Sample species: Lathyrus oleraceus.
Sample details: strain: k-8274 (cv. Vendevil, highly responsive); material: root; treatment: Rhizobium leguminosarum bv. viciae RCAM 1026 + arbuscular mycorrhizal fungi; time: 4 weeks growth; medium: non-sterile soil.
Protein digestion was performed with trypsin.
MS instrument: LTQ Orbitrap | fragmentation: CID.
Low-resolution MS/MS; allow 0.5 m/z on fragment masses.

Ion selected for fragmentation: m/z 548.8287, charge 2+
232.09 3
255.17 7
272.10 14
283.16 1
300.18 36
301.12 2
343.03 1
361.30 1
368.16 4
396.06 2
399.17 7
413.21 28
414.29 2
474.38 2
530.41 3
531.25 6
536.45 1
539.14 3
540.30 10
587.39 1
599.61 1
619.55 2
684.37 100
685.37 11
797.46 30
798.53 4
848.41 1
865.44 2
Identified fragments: 232.09 (y2 +GR), 684.37 (y6), 797.46 (y7 +I), 399.17 (y7^2), 300.18 (b2 +WL), 413.21 (b3 +I), 272.10 (a2), 414.29 (b3 isotope), 685.37 (y6 isotope), 798.53 (y7 isotope)
Peptide call: WLIPLLEGR
Estimated confidence: almost certain, 99%
Alternatives: none found
Calculated mass: 1095.6441 Da | Error: -1.1 ppm | Matched intensity: 83% | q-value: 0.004 | Protein match: Acyl-CoA dehydrogenase ibr3 (KIW84_014321, A0A9D5BMW5) | Residues: 563-571 | Species: Pisum sativum | Order not fixed by the main ion series: W1-L2, P4-E7, G8-R9